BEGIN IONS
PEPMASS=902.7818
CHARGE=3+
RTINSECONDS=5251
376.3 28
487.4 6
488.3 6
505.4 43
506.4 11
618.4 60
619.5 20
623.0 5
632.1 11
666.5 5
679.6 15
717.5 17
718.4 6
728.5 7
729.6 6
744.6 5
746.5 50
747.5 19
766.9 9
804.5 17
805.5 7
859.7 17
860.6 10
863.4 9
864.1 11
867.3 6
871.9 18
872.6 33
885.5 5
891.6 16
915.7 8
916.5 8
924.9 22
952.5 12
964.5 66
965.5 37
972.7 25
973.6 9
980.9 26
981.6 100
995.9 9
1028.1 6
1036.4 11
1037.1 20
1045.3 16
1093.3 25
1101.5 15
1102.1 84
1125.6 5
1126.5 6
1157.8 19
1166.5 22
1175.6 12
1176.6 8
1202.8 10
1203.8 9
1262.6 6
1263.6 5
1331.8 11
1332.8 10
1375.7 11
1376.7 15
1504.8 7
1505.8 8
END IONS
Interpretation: (+229.16)-EETQSC(+57.02)PNSLEDNNLQLEK(+229.16)
How sure: 0.99
Mods: a TMT 6/10/11-plex tag on the N-terminus, carbamidomethylation on C6 and a TMT 6/10/11-plex tag on K19; Precursor error: +0.6 ppm; Share of listed intensity explained: 60%; Cleavages seen: 13 of 18; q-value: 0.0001
Fragment annotation:
376.3 → y1 +K(+229.16)
505.4 → y2 +E
618.4 → y3 +L
746.5 → y4 +Q
859.7 → y5 +L
973.6 → y6 +N
1202.8 → y8 +DN
1331.8 → y9 +E
666.5 → y9++
766.9 → y11++ +SL
871.9 → y13++ +PN
995.9 → y15++ +SC(+57.02)
717.5 → b4
804.5 → b5 +S
964.5 → b6 +C(+57.02)
1175.6 → b8 +PN
1262.6 → b9 +S
632.1 → b9++
1375.7 → b10 +L
1504.8 → b11 +E
867.3 → b13++ +DN
924.9 → b14++ +N
980.9 → b15++ +L
1045.3 → b16++ +Q
728.5 → y4-H2O
623.0 → b9-H2O++
679.6 → b10-H2O++
1166.5 → b18++ or y18-NH3++
506.4 → y2 M+1
619.5 → y3 M+1
718.4 → b4 M+1
747.5 → y4 M+1
805.5 → b5 M+1
860.6 → y5 M+1
965.5 → b6 M+1
1176.6 → b8 M+1
1203.8 → y8 M+1
1263.6 → b9 M+1
1332.8 → y9 M+1
1505.8 → b11 M+1

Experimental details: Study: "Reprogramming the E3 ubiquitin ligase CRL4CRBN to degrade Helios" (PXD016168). The sample under study is from Homo sapiens. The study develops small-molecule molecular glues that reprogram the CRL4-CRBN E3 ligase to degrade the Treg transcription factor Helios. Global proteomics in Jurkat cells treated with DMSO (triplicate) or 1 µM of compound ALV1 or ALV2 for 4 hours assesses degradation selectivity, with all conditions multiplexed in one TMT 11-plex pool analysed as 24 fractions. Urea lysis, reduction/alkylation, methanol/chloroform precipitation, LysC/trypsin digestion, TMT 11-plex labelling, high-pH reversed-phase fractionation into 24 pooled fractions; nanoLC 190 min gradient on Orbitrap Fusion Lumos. Conditions of this sample: run type: fraction series; strain: Jurkat; material: cells; health: T-cell acute lymphoblastic leukemia cell line; time: 4 hours; tmt channels: vehicle (DMSO) x3, ALV1 1 µM, ALV2 1 µM; fraction: 14. Digest: trypsin. Precursors were fragmented using CID; instrument: Orbitrap Fusion Lumos. Fragments were measured at unit resolution, so match them within 0.5 m/z.